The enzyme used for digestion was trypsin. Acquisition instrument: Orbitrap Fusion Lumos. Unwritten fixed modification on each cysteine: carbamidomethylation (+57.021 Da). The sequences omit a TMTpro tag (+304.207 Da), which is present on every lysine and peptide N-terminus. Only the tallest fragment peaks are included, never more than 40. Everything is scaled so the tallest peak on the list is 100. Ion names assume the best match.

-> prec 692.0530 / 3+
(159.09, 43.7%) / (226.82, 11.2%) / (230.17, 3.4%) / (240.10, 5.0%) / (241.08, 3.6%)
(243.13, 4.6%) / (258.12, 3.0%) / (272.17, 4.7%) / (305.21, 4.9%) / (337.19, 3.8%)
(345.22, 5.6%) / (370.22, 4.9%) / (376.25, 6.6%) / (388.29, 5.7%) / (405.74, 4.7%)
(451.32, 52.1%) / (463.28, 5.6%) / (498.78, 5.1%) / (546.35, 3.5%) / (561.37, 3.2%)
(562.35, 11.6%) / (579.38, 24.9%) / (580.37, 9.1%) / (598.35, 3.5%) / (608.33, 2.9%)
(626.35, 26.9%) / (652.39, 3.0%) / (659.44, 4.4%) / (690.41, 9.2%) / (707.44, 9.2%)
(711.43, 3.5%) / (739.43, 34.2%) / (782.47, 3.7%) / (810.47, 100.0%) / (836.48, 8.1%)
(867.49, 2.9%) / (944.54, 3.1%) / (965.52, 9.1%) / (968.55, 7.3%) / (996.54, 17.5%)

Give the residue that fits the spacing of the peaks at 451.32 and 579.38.
Gap of 128.06 observed, consistent with residue mass 128.06 for glutamine (Q).

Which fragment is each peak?
y1 +K	451.32
y2 +Q	579.38
y3 +Q	707.44
y4 +E	836.48
y5 +E	965.52
b1 +A	376.25
b2 +S	463.28
b3 +Y	626.35
b4 +L	739.43
b5 +A	810.47
b6 +W	996.54
y2-H2O	561.37
y2-NH3	562.35
y3-NH3	690.41
b3-H2O	608.33
a3	598.35
a4	711.43
a5	782.47
a6	968.55
IE internal	243.13
AW internal	258.12
imm. W	159.09
cleaved tag	305.21

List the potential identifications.
ASYLAWIEEQQK [99%]

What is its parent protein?
HTH cro/C1-type domain-containing protein (Bd1749, Q6MM90), residues 205 to 216.

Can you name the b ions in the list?
b1, b2, b3, b4, b5 and b6.

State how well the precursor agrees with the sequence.
Referenced to the computed m/z of 692.0537, the error is -1.0 ppm.